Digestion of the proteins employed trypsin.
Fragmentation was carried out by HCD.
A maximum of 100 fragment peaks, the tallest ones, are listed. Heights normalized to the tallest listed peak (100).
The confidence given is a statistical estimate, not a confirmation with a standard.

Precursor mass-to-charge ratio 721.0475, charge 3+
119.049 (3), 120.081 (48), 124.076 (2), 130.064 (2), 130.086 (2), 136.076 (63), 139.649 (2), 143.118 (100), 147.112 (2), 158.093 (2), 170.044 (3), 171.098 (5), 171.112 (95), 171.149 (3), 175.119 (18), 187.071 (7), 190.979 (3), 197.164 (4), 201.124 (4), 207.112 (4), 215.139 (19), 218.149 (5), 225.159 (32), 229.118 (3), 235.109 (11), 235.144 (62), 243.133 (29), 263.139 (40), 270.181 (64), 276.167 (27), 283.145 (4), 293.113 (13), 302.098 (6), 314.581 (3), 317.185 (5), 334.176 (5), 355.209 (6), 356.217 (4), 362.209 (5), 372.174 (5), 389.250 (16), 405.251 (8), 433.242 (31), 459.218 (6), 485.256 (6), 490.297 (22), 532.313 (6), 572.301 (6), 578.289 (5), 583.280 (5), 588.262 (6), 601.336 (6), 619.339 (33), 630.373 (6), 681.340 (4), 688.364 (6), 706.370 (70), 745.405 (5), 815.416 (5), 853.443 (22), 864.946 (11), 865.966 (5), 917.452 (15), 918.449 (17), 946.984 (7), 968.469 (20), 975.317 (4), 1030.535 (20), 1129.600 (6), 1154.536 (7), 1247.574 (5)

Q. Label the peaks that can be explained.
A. 147.112 [y1 +K], 218.149 [y2 +A], 355.209 [y3 +H], 630.373 [y5 +KF], 745.405 [y6 +D], 917.452 [y8 +GD], 1030.535 [y9 +L], 1129.600 [y10 +V], 815.416 [y15^2], 864.946 [y16^2 +V], 171.112 [b2 +AV], 270.181 [b3 +V], 433.242 [b4 +Y], 532.313 [b5 +V], 619.339 [b6 +S], 130.086 [y1-NH3], 201.124 [y2-NH3], 485.256 [y4-NH3], 243.133 [y4-NH3^2], 601.336 [b6-H2O], 143.118 [a2], 405.251 [a4], 229.118 [internal LD], 235.144 [internal VY-CO], 263.139 [internal VY], 362.209 [internal VVY], 120.081 [imm F], 136.076 [imm Y], 918.449 [y8 iso1]

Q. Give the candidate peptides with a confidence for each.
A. AVVYVSLDNAVLGDDKFHAK, probability 0.99

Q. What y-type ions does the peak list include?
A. y1, y2, y3, y5, y6, y8, y9, y10, y15 and y16.

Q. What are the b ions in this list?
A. b2, b3, b4, b5 and b6.

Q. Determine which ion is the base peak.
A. The peak at m/z 143.118 comes from a2, that is, the first 2 residues (AV), charge 1+, minus CO.

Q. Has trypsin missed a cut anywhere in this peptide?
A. Cleavage was missed after K16, for a total of 1.